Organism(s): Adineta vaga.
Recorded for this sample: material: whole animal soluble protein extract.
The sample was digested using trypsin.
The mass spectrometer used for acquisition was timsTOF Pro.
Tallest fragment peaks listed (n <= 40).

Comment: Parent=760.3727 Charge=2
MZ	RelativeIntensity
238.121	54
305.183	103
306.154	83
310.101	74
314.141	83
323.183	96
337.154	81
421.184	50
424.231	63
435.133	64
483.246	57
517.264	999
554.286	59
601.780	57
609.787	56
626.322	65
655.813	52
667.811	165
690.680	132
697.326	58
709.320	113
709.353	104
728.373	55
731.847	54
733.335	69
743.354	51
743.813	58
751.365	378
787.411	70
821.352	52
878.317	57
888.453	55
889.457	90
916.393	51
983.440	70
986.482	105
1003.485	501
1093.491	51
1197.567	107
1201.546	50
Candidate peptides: {"K[Carbamidomethyl]HTLSYTDPDTGK": "high"}
Mods: carbamidomethylation on K1; Formula: C65H102N18O24; Calculated mass: 1518.7314 Da; Error: -0.4 ppm; Matched intensity: 60%; Measured neutral mass: 1518.731 Da; Order not shown by the fragments: S5-Y6, P9-D10, T11-K13
What each peak is: y(3) (305.183), b(2)-NH3 (306.154), b(2) (323.183), b(3) (424.231), y(5) (517.264), y(12) 2+ (667.811), y(7) (733.335), p-H2O 2+ (751.365), b(6) (787.411), b(7) (888.453), y(9) (983.440), b(8) (1003.485), y(11) (1197.567)